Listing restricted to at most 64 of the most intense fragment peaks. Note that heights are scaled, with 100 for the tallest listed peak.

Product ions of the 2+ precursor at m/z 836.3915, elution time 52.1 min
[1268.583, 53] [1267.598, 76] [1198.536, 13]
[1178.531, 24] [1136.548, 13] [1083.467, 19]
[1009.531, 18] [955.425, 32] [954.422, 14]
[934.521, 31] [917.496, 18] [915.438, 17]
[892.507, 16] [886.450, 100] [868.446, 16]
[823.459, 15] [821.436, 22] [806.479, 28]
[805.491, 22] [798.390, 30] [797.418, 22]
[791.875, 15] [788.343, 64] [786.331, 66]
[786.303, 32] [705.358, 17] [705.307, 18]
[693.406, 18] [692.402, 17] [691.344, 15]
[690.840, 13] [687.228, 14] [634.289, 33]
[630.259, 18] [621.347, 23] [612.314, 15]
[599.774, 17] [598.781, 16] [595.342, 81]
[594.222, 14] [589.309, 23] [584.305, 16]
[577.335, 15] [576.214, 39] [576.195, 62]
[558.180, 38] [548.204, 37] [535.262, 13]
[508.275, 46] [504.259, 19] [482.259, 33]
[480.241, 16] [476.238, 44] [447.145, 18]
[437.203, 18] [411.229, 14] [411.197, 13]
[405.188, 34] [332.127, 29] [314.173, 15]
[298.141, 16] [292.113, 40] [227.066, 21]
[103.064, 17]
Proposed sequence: EDAMEPLPAEIALSDA (prob. 0.90)
Modified residues: none; Elemental formula: C71H114N16O28S; Calculated mass: 1670.7709 Da; Error: -1.5 ppm; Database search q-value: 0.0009; Source protein: DNA-directed RNA polymerase subunit beta' (rpoC, Q9AAU1); Species: Caulobacter vibrioides; Observed mass: 1670.768 Da
Matched peaks:
227.07  b2-H2O
292.11  y3
298.14  PAE internal
332.13  AME internal
476.24  y5
482.26  PAEIA internal
508.28  PLPAE internal
548.20  a5
558.18  b5-H2O
576.20  b5
595.34  PAEIAL internal
786.33  b7
868.45  y9-H2O
886.45  y9
954.42  b9
1083.47  b10
1178.53  b11-H2O
1267.60  b12

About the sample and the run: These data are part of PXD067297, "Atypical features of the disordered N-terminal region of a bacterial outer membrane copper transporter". Origin (species): Caulobacter vibrioides NA1000. The sample: strain: NA1000; medium: PYE. Peptides were produced with trypsin as the protease. Acquisition was done on timsTOF Pro.